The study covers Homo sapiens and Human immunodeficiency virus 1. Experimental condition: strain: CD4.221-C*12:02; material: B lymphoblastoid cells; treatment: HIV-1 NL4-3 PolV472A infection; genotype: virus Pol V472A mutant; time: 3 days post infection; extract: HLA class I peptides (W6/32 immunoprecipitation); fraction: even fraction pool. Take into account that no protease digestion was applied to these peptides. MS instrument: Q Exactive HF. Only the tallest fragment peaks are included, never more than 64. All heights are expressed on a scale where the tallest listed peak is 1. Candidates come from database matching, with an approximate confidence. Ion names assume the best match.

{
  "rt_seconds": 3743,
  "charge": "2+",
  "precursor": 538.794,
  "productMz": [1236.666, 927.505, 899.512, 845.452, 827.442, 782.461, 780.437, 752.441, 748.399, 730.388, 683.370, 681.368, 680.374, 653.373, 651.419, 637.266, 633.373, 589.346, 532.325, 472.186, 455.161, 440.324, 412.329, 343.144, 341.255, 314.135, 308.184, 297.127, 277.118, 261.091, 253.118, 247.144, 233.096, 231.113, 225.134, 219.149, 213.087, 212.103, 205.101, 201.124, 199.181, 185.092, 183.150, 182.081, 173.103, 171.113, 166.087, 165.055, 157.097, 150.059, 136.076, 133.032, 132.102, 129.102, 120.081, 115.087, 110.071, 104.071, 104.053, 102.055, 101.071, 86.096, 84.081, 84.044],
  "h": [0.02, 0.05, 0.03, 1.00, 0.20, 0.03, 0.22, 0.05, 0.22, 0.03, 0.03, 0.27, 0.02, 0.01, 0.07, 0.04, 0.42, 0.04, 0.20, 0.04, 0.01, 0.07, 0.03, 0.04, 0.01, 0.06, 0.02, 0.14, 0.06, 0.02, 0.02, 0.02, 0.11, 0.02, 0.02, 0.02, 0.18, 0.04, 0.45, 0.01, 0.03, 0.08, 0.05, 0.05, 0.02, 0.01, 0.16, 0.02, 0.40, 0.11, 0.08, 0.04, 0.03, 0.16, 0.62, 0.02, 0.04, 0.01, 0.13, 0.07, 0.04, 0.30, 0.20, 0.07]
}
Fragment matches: 84.044 -> imm E-H2O; 84.081 -> imm K-NH3; 86.096 -> imm L/I; 102.055 -> imm E; 104.053 -> imm M; 120.081 -> imm F; 166.087 -> y1; 277.118 -> y2-H2O; 341.255 -> b3; 343.144 -> internal PNM; 412.329 -> a4; 440.324 -> b4; 472.186 -> internal PNME; 637.266 -> y5; 651.419 -> b6; 782.461 -> b7
Call: KVIVPNMEF - 99%
Modified residues: none | Chemical formula: C50H81N11O13S | Theoretical neutral mass: 1075.5736 Da | Share of listed intensity explained: 27% | Bond coverage: 5 of 8 | Source protein: Exportin-2 (CSE1L, P55060) | Position in protein: 346-354 | Neutral mass: 1075.573 Da